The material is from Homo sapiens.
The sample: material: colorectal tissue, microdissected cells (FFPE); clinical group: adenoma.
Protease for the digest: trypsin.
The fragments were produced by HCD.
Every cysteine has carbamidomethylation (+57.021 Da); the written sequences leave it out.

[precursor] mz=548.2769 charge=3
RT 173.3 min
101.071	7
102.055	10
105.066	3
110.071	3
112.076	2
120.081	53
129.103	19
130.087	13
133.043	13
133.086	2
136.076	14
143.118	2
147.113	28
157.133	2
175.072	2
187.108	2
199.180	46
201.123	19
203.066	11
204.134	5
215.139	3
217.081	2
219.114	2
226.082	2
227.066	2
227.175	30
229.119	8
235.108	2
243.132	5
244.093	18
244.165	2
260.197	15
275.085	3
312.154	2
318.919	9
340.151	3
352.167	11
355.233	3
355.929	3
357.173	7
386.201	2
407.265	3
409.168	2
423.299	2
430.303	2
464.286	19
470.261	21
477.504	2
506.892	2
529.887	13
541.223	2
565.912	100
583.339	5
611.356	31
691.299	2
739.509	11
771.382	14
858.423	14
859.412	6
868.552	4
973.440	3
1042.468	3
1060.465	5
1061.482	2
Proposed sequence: IIQDLSDSCFGFLK
Confidence: 99%
Mods: only the fixed ones
Intensity explained: 64%
Bonds covered: 12 of 13
Protein match: Conserved oligomeric Golgi complex subunit 2 (COG2, Q14746)
Fragment annotation: y1 147.113, y2 260.197, y3 407.265, y3^2 204.134, y4 464.286, y5 611.356, y6 771.382, y6^2 386.201, y7 858.423, y8 973.440, y9 1060.465, b2 227.175, b3 355.233, b4 470.261, b5 583.339, y1-H2O 129.103, y1-NH3 130.087, y9-H2O 1042.468, a2 199.180, internal SD-CO 175.072, internal LS 201.123, internal SD 203.066, internal DL 229.119, internal QD 244.093, internal FGF 352.167, immonium Q 101.071, immonium F 120.081, immonium C(cam) 133.043